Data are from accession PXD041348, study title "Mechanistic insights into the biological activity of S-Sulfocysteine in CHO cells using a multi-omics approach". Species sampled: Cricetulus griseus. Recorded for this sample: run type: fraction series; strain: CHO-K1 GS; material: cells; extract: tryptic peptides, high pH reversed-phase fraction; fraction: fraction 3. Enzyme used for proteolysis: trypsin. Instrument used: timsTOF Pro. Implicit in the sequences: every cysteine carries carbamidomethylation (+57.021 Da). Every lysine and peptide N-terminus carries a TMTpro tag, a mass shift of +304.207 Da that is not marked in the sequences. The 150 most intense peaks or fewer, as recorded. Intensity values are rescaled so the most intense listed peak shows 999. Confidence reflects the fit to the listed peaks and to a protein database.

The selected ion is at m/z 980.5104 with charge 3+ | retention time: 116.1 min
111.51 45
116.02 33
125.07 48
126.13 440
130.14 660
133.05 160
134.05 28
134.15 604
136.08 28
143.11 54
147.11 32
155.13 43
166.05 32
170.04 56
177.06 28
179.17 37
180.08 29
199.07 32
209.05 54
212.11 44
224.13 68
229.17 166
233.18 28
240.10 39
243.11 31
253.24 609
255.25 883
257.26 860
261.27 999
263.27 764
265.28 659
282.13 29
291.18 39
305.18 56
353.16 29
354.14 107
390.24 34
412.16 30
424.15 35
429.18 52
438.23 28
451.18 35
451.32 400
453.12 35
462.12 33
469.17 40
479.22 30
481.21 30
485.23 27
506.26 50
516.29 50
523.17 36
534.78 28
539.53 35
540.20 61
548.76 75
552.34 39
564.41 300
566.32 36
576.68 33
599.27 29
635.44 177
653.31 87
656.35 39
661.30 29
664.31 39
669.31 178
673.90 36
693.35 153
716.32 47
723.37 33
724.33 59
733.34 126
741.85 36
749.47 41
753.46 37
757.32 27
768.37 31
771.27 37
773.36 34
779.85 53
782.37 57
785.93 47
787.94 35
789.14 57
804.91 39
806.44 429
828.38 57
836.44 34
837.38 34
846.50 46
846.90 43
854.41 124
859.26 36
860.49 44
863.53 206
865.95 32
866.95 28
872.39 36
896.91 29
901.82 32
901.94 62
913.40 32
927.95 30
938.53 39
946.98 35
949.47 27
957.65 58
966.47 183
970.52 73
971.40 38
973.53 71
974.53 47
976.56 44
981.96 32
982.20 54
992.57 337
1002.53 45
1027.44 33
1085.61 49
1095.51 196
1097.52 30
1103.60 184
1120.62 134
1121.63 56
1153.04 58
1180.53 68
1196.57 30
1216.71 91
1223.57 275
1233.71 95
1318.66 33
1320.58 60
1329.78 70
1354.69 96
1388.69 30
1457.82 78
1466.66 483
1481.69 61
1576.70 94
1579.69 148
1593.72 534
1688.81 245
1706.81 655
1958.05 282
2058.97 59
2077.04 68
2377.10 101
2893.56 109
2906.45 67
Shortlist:
  MQEICEQNQQLLQENNAIK (99%)
Formula: C111[13C]14H209N31[15N]4O41S2
Theoretical neutral mass: 2938.5138 Da
Precursor mass error: -1.5 ppm
Backbone bonds with an ion: 13 of 18
Measured neutral mass: 2938.509 Da
Residues the ladder does not order: M1-E3, N8-Q10
Ion assignments:
reporter ion 130.14
b11 1706.81
reporter ion 134.15
b10 1593.72
reporter ion 126.13
b4 806.44
y1 451.32
y6 992.57
y2 564.41
b7 1223.57
b11-H2O 1688.81
y5 863.53
b6 1095.51
y7-NH3 1103.60
b5 966.47
y3 635.44
b3 693.35
y7 1120.62
y8 1233.71
b10-NH3 1576.70
y10-NH3 1457.82
y9-NH3 1329.78
b8-NH3 1320.58
b14-H2O 2058.97
y7 isotope 1121.63
y5-NH3 846.50
y9 2+ 673.90